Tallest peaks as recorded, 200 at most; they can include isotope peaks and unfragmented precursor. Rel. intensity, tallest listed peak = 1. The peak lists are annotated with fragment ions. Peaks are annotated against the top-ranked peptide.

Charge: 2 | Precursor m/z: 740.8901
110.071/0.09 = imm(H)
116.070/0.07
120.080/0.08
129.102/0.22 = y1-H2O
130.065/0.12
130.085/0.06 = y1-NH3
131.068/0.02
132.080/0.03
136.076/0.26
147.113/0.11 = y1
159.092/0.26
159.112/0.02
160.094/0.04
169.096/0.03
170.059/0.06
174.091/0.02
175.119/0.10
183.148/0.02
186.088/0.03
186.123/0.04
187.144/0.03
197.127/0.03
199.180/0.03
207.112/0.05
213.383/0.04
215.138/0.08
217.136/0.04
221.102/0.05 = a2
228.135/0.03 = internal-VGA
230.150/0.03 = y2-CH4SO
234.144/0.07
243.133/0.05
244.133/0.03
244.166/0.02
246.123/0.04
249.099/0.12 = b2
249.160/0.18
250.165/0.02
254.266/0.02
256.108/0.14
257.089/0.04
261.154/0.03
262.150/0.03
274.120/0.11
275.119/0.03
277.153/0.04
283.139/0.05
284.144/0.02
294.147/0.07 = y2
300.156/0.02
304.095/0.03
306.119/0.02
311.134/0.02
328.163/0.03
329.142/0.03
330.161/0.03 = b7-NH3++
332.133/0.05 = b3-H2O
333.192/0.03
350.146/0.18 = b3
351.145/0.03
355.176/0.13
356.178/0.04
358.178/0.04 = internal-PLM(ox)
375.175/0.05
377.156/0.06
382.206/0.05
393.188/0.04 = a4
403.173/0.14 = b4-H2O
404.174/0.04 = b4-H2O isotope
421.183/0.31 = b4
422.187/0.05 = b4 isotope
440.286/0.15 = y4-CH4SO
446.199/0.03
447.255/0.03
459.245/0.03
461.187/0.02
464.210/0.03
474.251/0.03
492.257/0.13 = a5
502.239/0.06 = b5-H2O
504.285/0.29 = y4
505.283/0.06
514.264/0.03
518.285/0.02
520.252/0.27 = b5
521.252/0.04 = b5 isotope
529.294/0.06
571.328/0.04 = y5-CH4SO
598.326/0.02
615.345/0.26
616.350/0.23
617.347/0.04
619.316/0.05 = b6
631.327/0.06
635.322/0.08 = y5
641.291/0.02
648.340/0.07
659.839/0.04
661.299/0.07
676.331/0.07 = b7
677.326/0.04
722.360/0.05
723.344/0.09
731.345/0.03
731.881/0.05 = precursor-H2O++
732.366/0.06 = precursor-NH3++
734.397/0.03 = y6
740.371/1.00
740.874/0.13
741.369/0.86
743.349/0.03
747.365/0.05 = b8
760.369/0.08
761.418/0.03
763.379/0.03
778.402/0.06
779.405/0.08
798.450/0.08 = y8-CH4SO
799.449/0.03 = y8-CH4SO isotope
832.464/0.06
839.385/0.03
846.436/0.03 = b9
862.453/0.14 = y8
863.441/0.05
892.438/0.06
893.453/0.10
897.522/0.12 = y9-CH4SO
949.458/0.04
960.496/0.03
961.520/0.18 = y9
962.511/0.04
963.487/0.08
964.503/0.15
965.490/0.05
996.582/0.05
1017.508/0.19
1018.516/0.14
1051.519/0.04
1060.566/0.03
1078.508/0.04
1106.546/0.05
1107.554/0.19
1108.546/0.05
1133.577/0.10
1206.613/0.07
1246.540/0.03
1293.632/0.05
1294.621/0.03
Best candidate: (pyro)-QHTAVVGAVMPLM(ox)K
Probability correct: 0.99
Modifications: cyclisation to pyroglutamate on the N-terminus and oxidation on M13 | Elemental formula: C65H109N17O18S2 | Monoisotopic mass: 1479.7578 Da | Mass error: +5.3 ppm | Matched intensity: 30% | From protein: Ketol-acid reductoisomerase (NADP(+)) (ilvC, A0A1H4R2J9) | Observed mass: 1479.766 Da

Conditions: This sample is of Maribacter sp. MAR_2009_72 origin. Recorded for this sample: strain: MAR_2009_72 (DSM 29384); material: cells; medium: HaHa_100V with 0.3 g/L casamino acids; treatment: galactose; dose: 2 g/L; time: harvest at OD600 0.25. Protease used: trypsin. Acquired on Q Exactive HF with HCD.